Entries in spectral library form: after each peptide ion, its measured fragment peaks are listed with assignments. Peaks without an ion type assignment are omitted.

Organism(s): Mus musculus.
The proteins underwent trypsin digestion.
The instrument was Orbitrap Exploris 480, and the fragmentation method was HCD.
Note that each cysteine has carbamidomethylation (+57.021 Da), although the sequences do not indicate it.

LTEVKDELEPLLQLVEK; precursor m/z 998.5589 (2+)
picco 129.102 int. 83.3 y1-H2O+; picco 147.113 int. 38.4 y1+; picco 197.128 int. 48.9 b2-H2O+; picco 215.138 int. 33.9 b2+; picco 258.144 int. 38.8 y2-H2O+;
picco 276.155 int. 45.1 y2+; picco 326.170 int. 86.1 b3-H2O+; picco 344.182 int. 49.1 b3+; picco 375.222 int. 25.1 y3+; picco 452.289 int. 26.1 internal PLLQ;
picco 488.307 int. 33.0 y4+; picco 577.800 int. 26.8 b10++; picco 616.372 int. 19.4 y5+; picco 686.374 int. 23.2 b6+; picco 777.440 int. 23.9 y13++;
picco 815.410 int. 28.5 b7+; picco 939.586 int. 100.0 y8+; picco 1057.542 int. 49.7 b9+; picco 1068.632 int. 32.6 y9+; picco 1181.718 int. 25.0 y10+;
picco 1267.671 int. 19.4 b11+; picco 1425.783 int. 52.3 y12+; picco 1553.876 int. 27.4 y13+
Certainty: very high, 99%

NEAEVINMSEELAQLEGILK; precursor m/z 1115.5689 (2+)
picco 129.102 int. 14.9 y1-H2O+; picco 130.086 int. 9.2 y1-NH3+; picco 147.112 int. 18.2 y1+; picco 201.086 int. 14.6 internal EA; picco 216.097 int. 15.7 a2+;
picco 226.081 int. 10.4 b2-H2O+; picco 228.134 int. 13.1 internal IN; picco 243.133 int. 11.0 internal EL; picco 244.092 int. 87.5 b2+; picco 260.197 int. 15.1 y2+;
picco 298.103 int. 9.4 b3-NH3+; picco 300.155 int. 26.0 internal AEV; picco 315.130 int. 62.5 b3+; picco 430.302 int. 26.3 y4+; picco 444.172 int. 100.0 b4+;
picco 515.246 int. 10.1 a5+; picco 526.218 int. 9.3 b5-NH3+; picco 543.238 int. 97.6 b5+; picco 559.344 int. 19.8 y5+; picco 672.435 int. 21.3 y6+;
picco 800.495 int. 13.7 y7+; picco 984.620 int. 11.8 y9+; picco 1329.724 int. 24.4 y12+; picco 1330.731 int. 38.3 y12+ 13C; picco 1460.762 int. 9.5 y13+;
picco 1574.812 int. 15.2 y14+
Certainty: very high, 99%